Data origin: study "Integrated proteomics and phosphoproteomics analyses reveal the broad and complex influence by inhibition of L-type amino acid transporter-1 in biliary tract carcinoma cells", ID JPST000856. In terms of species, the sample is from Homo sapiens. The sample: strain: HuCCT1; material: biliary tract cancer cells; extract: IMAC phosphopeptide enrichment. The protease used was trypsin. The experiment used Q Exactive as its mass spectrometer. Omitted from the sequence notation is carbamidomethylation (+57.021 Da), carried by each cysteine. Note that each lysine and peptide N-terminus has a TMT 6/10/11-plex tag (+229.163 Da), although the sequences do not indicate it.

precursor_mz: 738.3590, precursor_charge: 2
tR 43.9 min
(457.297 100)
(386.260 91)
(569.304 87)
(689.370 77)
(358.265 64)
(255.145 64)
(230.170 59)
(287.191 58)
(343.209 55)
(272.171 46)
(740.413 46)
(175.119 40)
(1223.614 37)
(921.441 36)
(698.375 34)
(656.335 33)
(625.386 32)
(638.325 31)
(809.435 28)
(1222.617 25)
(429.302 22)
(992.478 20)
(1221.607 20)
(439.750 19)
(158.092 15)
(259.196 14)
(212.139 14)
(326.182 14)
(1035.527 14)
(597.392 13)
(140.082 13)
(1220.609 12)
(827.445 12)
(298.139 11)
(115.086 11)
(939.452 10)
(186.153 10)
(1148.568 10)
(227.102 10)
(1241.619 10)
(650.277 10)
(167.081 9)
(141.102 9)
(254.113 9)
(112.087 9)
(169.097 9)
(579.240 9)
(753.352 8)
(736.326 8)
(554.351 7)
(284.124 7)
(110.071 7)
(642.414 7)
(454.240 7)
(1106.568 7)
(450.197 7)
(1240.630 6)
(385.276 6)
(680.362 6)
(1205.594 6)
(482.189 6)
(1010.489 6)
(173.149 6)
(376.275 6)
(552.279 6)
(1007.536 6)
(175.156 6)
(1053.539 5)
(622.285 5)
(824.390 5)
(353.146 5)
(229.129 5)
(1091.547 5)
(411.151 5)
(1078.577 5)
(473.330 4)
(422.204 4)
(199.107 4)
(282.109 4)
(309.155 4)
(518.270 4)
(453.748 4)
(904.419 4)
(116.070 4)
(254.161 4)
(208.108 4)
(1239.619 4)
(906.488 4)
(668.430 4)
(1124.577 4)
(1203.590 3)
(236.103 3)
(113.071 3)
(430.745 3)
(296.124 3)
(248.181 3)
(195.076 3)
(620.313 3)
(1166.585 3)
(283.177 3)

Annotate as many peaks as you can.
y(1) (175.119); y(2) (272.171); y(3) (343.209); y(5) (569.304); b(1) (287.191); b(2) (386.260); b(3) (457.297); b(4) (554.351); b(5) (625.386); b(6) (740.413); y(1)-17 (158.092); y(2)-18 (254.161); y(2)-17 (255.145); y(3)-17 (326.182); y(4)-18 (454.240); y(5)-17 (552.279); y(6)-98 (638.325); y(7)-98 (753.352); y(8)-98 (824.390); y(9)-98 (921.441); y(10)-98 (992.478); y(11)-98 (1091.547); b(7)-98 (809.435); b(8)-98 (906.488); b(9)-98 (1035.527); b(10)-98 (1106.568); a(1) (259.196); a(2) (358.265); a(3) (429.302); a(5) (597.392); precursor-98^2 (689.370); AP-28 internal (141.102); AP internal (169.097); PE-28 internal (199.107); PE internal (227.102); PAD internal (284.124); PEA internal (298.139); imm(R-17) (112.087); intact tag (230.170)

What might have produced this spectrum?
GVAPADS(ph)PEAPR
Estimated confidence: 99%
Alternative assignments: nothing close

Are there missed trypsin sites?
None present.